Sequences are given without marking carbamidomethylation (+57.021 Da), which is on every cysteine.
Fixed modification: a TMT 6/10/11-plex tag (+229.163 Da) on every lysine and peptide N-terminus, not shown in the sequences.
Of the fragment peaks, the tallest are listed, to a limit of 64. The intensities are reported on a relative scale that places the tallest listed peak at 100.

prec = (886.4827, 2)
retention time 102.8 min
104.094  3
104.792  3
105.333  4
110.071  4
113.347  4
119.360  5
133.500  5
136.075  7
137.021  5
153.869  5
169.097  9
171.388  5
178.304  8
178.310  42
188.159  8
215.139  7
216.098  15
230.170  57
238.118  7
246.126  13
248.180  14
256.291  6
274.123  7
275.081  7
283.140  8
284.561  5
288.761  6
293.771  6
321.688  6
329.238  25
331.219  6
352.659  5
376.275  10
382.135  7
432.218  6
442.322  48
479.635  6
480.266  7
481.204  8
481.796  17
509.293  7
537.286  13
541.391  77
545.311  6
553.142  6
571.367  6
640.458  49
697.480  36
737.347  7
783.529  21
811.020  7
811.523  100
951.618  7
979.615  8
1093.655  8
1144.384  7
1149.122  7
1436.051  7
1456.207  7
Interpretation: VIVVGNPANTNCLTA
Estimated probability: 99%
Modifications: only the fixed ones | Formula: C73[13C]4H131N20[15N]O24S | Monoisotopic mass: 1770.9501 Da | Mass error: +0.4 ppm | Intensity explained: 62% | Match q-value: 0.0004 | Protein's organism: Mus musculus | Residues the ladder does not order: P7-A8, T10-A15
Marked peaks: 169.10 PA internal; 215.14 LT internal; 216.10 NT internal; 230.17 tag ion; 246.13 CL-CO internal; 274.12 CL internal; 275.08 NC internal; 283.14 NPA internal; 329.24 b1; 442.32 b2; 541.39 b3; 640.46 b4; 697.48 b5; 783.53 a6; 811.52 b6; 951.62 a8; 979.62 b8; 1093.66 b9

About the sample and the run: Organism of origin: Mus musculus. Sample details: material: jejunal tissue. The protein sample was treated with trypsin for digestion. The spectra come from Orbitrap Fusion Lumos, and fragmentation was by HCD.